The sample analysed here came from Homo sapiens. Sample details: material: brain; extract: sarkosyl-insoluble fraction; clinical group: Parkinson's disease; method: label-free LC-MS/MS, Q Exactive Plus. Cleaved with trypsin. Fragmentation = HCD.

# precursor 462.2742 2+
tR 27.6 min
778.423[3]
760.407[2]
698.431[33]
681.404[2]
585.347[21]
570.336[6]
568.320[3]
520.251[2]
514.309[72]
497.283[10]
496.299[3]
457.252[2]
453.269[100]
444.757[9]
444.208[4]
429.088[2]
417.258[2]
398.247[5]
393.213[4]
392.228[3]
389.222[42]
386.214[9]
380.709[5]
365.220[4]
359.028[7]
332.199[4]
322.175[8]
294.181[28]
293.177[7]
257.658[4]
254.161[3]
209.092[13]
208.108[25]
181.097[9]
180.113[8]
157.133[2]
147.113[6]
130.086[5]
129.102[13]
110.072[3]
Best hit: QPLAPRNK (0.99)
Chemical formula: C40H70N14O11
Calculated monoisotopic mass: 922.5348 Da
Cleavages seen: 7 of 7
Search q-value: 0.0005
Organism: Homo sapiens
Observed mass: 922.534 Da
Peptide ends: one end was not made by the enzyme
Fragment annotation: 129.102 y1-H2O, 130.086 y1-NH3, 147.113 y1, 208.108 b2-H2O, 209.092 b2-NH3, 254.161 internal PR, 257.658 y4^2+, 293.177 y5^2+, 322.175 b3-NH3, 332.199 b6^2+, 380.709 b7-NH3^2+, 389.222 b7^2+, 392.228 b4-H2O, 393.213 b4-NH3, 398.247 y7^2+, 417.258 y3, 453.269 precursor-H2O^2+, 496.299 y4-H2O, 497.283 y4-NH3, 514.309 y4, 568.320 y5-NH3, 585.347 y5, 681.404 y6-NH3, 698.431 y6, 760.407 b7-NH3